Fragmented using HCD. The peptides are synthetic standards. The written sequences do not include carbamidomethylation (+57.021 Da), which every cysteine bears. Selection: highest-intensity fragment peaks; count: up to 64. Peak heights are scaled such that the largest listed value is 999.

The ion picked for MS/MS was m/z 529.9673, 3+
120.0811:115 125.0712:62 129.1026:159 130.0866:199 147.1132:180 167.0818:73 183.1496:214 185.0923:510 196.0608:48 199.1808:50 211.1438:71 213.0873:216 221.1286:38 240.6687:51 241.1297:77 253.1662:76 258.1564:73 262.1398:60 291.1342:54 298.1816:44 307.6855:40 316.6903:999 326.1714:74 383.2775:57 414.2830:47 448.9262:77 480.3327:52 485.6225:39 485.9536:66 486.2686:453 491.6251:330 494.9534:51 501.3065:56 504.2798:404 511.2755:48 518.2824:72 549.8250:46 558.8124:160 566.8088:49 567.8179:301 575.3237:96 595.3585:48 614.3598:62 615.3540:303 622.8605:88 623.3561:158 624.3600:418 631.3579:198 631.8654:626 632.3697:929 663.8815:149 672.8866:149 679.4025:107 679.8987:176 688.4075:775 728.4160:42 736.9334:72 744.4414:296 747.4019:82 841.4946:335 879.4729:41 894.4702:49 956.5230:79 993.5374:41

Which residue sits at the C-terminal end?
Lysine (K)

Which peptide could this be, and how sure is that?
DPLLRVFDTRIDK (99%)

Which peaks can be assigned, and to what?
120.0811	imm(F)
129.1026	y_1-H2O
130.0866	y_1-NH3
147.1132	y_1
183.1496	int. PL-CO
185.0923	a_2
211.1438	int. PL
213.0873	b_2
258.1564	int. TR
262.1398	y_2
298.1816	b_5(2+)
307.6855	y_5-H2O(2+)
316.6903	y_5(2+)
326.1714	b_3
383.2775	int. LLR
480.3327	int. PLLR
486.2686	int. DTRI
491.6251	y_12(3+)
566.8088	y_9-NH3(2+)
575.3237	y_9(2+)
595.3585	b_5
614.3598	y_5-H2O
622.8605	y_10-H2O(2+)
623.3561	y_10-NH3(2+)
631.8654	y_10(2+)
632.3697	y_5
663.8815	b_11(2+)
679.4025	y_11-H2O(2+)
679.8987	y_11-NH3(2+)
688.4075	y_11(2+)
728.4160	y_12-NH3(2+)
736.9334	y_12(2+)
747.4019	y_6
841.4946	b_7
894.4702	y_7
956.5230	b_8
993.5374	y_8